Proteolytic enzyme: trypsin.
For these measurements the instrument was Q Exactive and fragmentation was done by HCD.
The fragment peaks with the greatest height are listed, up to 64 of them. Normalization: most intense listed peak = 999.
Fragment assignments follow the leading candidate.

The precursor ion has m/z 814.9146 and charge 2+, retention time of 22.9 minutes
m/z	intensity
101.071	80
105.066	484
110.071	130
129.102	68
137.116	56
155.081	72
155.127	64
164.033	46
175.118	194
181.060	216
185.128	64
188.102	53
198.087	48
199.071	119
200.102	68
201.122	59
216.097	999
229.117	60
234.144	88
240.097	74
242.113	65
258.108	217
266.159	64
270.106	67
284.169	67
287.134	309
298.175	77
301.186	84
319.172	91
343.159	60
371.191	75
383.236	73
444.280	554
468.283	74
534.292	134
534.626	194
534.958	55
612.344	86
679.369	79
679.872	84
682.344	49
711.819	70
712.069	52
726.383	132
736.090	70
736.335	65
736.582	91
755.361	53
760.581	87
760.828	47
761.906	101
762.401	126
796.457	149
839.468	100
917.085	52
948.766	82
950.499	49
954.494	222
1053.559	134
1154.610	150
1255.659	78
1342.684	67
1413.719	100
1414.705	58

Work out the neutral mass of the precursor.
In daltons, 1627.815, from (m/z − 1.00728) × 2.

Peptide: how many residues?
Residue count: 15.

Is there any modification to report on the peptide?
Yes, the peptide carries a heavy SILAC label on K15.

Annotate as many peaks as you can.
155.13 -> y1 | 284.17 -> y2 | 383.24 -> y3 | 612.34 -> y5 | 726.38 -> y6 | 839.47 -> y7 | 954.49 -> y8 | 1053.56 -> y9 | 1154.61 -> y10 | 1255.66 -> y11 | 1342.68 -> y12 | 1413.72 -> y13 | 216.10 -> b2 | 287.13 -> b3 | 137.12 -> y1-18 | 266.16 -> y2-18 | 198.09 -> b2-18 | 199.07 -> b2-17 | 270.11 -> b3-17 | 188.10 -> a2 | 343.16 -> DIN internal | 101.07 -> imm(Q)

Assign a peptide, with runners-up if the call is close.
SQASTTVDINTQVEK(+8.01) 99%

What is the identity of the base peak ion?
The signal at m/z 216.097 is annotated b2: the first 2 residues (SQ), charge 1+.

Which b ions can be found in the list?
b2 and b3.